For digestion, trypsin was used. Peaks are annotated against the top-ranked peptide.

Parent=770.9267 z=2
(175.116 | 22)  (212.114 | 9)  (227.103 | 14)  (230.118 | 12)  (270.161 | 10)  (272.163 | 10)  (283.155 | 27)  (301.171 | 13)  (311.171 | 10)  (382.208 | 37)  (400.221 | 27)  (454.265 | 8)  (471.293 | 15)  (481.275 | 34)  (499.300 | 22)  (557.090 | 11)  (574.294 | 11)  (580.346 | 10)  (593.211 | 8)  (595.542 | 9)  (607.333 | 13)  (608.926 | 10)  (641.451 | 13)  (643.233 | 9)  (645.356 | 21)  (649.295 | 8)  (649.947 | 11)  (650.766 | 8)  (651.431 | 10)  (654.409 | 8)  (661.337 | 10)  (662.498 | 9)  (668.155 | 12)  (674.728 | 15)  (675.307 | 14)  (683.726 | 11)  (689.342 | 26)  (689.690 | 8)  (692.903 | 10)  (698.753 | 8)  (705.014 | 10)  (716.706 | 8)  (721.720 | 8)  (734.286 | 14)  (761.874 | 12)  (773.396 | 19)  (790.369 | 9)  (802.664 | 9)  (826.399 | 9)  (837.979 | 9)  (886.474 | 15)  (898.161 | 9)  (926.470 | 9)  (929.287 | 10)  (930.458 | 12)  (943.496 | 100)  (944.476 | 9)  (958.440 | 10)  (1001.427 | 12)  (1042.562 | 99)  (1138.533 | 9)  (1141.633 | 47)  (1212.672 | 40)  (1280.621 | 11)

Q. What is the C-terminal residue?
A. Arginine [R].

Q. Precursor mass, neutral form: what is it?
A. From (m/z − 1.00728) × 2 we get 1539.839 Da.

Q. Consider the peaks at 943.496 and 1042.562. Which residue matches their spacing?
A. The gap is 99.066, which matches valine (V), residue mass 99.068.

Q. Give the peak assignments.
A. [(175.12, "y1 +R"), (574.29, "y5"), (773.40, "y7 +QA"), (886.47, "y8 +L"), (943.50, "y9 +G"), (1042.56, "y10 +V"), (1141.63, "y11 +V"), (1212.67, "y12 +A"), (230.12, "b3 +AGT"), (400.22, "b5 +VA"), (926.47, "y9-17"), (311.17, "b4-18"), (382.21, "b5-18"), (481.28, "b6-18"), (580.35, "b7-18"), (272.16, "internal TVA")]

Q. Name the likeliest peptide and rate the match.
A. AGTVAVVGLQAANVDR - very strong